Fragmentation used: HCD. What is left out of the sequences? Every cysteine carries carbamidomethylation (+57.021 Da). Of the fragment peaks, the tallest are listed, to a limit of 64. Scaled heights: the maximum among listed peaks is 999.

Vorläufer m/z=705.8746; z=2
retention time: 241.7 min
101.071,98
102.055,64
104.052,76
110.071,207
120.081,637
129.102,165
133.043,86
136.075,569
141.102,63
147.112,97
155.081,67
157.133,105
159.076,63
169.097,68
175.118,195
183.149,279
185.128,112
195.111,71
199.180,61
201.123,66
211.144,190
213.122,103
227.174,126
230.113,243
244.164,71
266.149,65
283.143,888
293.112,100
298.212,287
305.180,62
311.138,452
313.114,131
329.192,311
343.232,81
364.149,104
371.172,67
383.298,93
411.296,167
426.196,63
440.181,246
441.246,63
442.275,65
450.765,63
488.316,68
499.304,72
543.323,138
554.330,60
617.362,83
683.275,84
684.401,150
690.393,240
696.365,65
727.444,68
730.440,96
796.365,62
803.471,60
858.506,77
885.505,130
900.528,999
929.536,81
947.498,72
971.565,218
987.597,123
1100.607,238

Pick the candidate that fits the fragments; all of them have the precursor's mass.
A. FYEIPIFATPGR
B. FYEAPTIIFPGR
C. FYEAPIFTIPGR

Option C. Matches among the b and y ions: 6 for A, 9 for B and 12 for C.

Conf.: 99%
Peak annotations:
175.118,y1
329.192,y3
442.275,y4
543.323,y5
690.393,y6
803.471,y7
900.528,y8
450.765,y8²⁺
971.565,y9
1100.607,y10
311.138,b2
440.181,b3
283.143,a2
141.102,int. AP-CO
155.081,int. PG
169.097,int. AP
183.149,int. PI-CO
211.144,int. PI
293.112,int. YE
364.149,int. YEA
102.055,E immonium
120.081,F immonium
136.075,Y immonium